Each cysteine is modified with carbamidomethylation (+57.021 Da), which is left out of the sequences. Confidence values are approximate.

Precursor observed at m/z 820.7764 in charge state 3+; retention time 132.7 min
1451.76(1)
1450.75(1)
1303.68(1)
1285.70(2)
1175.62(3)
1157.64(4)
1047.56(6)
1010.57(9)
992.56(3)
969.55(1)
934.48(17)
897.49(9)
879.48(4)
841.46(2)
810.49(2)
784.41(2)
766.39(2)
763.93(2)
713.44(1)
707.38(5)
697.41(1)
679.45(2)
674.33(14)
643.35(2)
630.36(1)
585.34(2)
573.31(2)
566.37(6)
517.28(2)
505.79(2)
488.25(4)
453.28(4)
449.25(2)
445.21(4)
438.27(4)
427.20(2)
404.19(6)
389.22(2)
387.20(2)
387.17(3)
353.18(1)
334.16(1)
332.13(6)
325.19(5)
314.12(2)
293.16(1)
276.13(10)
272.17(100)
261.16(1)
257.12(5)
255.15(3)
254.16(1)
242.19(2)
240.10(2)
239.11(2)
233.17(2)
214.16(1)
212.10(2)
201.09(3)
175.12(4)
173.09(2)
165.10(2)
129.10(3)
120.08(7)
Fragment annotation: 175.12 y1 | 272.17 y2 | 387.20 y3 | 488.25 y4 | 674.33 y5 | 934.48 y7 | 1047.56 y8 | 1175.62 y9 | 1303.68 y10 | 1450.75 y11 | 201.09 b2 | 332.13 b3 | 445.21 b4 | 573.31 b5 | 784.41 b7 | 897.49 b8 | 449.25 b8 2+ | 1010.57 b9 | 505.79 b9 2+ | 1157.64 b10 | 1285.70 b11 | 643.35 b11 2+ | 707.38 b12 2+ | 763.93 b13 2+ | 254.16 y2-H2O | 255.15 y2-NH3 | 314.12 b3-H2O | 427.20 b4-H2O | 766.39 b7-H2O | 879.48 b8-H2O | 992.56 b9-H2O | 173.09 a2 | 212.10 int PN | 233.17 int IF-CO | 242.19 int LK | 257.12 int QQ | 261.16 int IF | 276.13 int FQ | 325.19 int PNI | 334.16 int FW | 389.22 int IFQ | 404.19 int FQQ | 438.27 int PNII | 453.28 int LKPN | 517.28 int IFQQ | 585.34 int PNIIF | 120.08 immonium F | 1451.76 y11 isotope
Top hit: EAMLKPNIIFQQLLFWTDPR - confident, 99%
Modified residues: none
Monoisotopic mass: 2459.3035 Da
Mass error: +1.6 ppm
Matched intensity: 90%
Bond coverage: 16 of 19
Protein: Condensin complex subunit 3 (YCG1, Q06680)
Protein positions: 794-813
Observed mass: 2459.307 Da
Residues whose order the peaks leave open: E1-A2, P6-N7, L14-F15

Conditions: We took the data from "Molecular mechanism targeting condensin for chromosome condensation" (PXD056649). This one is from Saccharomyces cerevisiae. Recorded for this sample: material: recombinant full-length Sgo1 with condensin holo-complex; treatment: BS3 crosslinking; extract: gel band, GluC then trypsin digest. Proteolysis was carried out with trypsin. The mass spectrometer was Orbitrap Fusion Lumos.